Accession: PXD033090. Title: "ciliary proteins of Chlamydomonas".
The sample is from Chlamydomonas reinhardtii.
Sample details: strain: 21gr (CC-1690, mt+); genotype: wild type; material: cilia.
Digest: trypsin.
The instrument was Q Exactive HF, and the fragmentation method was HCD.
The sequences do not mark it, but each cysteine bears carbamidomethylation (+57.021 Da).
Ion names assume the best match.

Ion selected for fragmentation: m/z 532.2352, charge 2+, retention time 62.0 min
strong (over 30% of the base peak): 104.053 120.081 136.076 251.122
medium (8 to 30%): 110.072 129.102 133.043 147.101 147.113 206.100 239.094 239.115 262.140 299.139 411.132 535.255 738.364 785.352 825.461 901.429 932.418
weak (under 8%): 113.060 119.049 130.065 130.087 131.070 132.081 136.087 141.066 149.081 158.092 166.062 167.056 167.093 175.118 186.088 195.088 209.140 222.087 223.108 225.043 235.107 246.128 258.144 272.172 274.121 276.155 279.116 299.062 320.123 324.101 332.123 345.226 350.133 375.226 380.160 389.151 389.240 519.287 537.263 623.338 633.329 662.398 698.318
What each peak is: imm(Y) (136.076); a(2) (251.122); imm(M) (104.053); imm(F) (120.081); y(6) (785.352); imm(C(cam)) (133.043); y(1) (147.113); int SYC (411.132); y(1)-H2O (129.102); y(2) (262.140); y(4) (535.255); y(7) (932.418); int CID (389.151); y(1)-NH3 (130.087); y(3) (375.226); y(5) (698.318); b(2) (279.116); int CI-CO (246.128); int FS (235.107); int YC (324.101); int CI (274.121)
Interpretation: MFSYCIDK (99%)
PTMs: only the fixed ones | Elemental formula: C47H70N10O14S2 | Mass error: +4.1 ppm | Matched intensity: 58% | Bond coverage: 7 of 7 | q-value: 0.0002 | Protein match: AAA+ ATPase domain-containing protein (CHLRE_14g627576v5, A0A2K3CYE9) | Protein positions: 3375-3382 | Taxon: Chlamydomonas reinhardtii | Neutral mass: 1062.456 Da | Order taken from the database: none
Another precursor seems to contribute: YYDSFLEK, 2+, precursor 532.75. Ions: y(2) (276.155); y(3) (389.240); y(5) (623.338); y(6) (738.364); y(7) (901.429)